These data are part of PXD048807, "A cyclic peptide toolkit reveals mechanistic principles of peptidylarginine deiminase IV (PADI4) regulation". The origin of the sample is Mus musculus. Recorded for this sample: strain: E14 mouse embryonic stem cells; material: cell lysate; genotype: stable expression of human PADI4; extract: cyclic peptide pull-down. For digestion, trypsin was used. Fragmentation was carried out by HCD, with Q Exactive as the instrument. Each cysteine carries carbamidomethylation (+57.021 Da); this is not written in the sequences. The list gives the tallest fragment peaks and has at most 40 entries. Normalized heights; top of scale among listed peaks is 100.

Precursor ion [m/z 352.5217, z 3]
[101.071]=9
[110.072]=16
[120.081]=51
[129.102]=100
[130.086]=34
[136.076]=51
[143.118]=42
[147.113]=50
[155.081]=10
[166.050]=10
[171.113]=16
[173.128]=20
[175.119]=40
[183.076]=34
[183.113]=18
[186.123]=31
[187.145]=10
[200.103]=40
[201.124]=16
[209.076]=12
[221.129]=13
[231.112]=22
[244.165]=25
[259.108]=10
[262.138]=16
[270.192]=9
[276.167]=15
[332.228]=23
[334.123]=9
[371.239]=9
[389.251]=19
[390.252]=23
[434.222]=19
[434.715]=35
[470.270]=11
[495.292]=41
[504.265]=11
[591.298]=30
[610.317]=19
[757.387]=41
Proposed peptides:
1. VAQFDYGKK	0.99
Elemental formula: C49H74N12O14
Precursor error: -1.4 ppm
Matched intensity: 60%
Protein's organism: Mus musculus
Neutral mass: 1054.543 Da
Stretches of unproven order: V1-A2, G7-K8
Annotation: 101.071: Q immonium, 120.081: F immonium, 129.102: y1-H2O, 130.086: y1-NH3, 136.076: Y immonium, 143.118: a2, 147.113: y1, 171.113: b2, 186.123: int GK, 200.103: int AQ, 332.228: y3, 434.222: y7-H2O^2, 434.715: y7-NH3^2, 495.292: y4, 610.317: y5, 757.387: y6